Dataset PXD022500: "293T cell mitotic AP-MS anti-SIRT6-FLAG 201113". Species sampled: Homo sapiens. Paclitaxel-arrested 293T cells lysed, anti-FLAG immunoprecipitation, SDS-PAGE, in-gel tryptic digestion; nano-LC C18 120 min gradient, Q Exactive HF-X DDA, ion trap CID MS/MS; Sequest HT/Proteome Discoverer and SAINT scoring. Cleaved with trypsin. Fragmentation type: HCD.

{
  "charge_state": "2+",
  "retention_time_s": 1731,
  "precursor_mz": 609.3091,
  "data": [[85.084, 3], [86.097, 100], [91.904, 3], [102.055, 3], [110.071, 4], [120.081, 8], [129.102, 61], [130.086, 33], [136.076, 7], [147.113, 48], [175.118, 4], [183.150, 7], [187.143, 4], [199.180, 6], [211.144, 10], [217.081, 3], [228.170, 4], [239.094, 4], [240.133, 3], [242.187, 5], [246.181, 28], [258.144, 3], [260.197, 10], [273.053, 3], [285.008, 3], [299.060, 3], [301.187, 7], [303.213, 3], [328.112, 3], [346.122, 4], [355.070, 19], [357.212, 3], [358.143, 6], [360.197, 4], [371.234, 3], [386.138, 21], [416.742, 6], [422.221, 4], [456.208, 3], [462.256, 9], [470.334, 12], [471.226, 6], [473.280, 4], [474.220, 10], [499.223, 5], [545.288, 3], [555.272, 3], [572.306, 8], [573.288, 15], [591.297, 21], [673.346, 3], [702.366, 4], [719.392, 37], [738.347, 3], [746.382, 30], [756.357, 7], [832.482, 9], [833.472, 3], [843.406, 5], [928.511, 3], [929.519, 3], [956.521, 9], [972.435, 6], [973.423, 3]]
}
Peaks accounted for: 147.11 -> y1; 246.18 -> y2; 462.26 -> y4; 591.30 -> y5; 719.39 -> y6; 360.20 -> y6 2+; 832.48 -> y7; 416.74 -> y7 2+; 473.28 -> y8 2+; 273.05 -> b2; 386.14 -> b3; 499.22 -> b4; 756.36 -> b6; 972.44 -> b8; 129.10 -> y1-H2O; 130.09 -> y1-NH3; 228.17 -> y2-H2O; 357.21 -> y3-H2O; 573.29 -> y5-H2O; 702.37 -> y6-NH3; 738.35 -> b6-H2O; 358.14 -> a3; 471.23 -> a4; 217.08 -> internal-ES; 240.13 -> internal-KE-H2O; 242.19 -> internal-IK; 258.14 -> internal-KE; 328.11 -> internal-ESE-H2O; 346.12 -> internal-ESE; 474.22 -> internal-KESE; 86.10 -> imm(L/I); 102.06 -> imm(E)
Top candidate: C[Pyro-carbamidomethyl]ELIKESEVK
Certainty: favoured